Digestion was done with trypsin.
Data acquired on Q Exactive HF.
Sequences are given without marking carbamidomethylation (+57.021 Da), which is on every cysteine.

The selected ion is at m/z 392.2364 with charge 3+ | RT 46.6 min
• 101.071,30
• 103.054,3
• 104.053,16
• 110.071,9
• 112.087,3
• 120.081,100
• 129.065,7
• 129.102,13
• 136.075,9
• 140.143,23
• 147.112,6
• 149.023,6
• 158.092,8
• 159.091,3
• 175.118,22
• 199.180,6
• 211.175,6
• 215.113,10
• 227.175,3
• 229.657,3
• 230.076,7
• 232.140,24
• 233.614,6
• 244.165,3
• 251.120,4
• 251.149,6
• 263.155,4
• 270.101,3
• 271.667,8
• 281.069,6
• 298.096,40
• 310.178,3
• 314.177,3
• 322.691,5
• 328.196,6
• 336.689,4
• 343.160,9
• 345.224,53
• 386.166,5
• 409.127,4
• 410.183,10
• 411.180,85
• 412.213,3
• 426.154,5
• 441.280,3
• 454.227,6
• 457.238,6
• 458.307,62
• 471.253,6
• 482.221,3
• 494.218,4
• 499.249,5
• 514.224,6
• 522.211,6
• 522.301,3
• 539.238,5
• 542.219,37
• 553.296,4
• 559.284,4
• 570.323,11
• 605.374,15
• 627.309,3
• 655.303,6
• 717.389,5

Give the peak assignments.
imm(R-NH3) 112.087 | imm(F) 120.081 | y1-NH3 158.092 | y1 175.118 | int. LL-CO 199.180 | y2-NH3 215.113 | int. LL 227.175 | y4++ 229.657 | int. DN 230.076 | y2 232.140 | y3-NH3 328.196 | int. DNL 343.160 | y3 345.224 | y4-NH3 441.280 | b4 457.238 | y4 458.307 | int. KDNL 471.253 | b5-NH3 553.296 | b5 570.323 | y5 605.374 | b6 717.389

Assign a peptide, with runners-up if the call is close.
VKDNLFLLGR [almost certain]

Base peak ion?
The peak at m/z 120.081 is the ion imm(F), which here means the immonium ion of phenylalanine.

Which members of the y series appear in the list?
y1, y2, y3, y4 and y5.

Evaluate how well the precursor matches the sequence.
Calc. m/z 392.2363, error +0.3 ppm.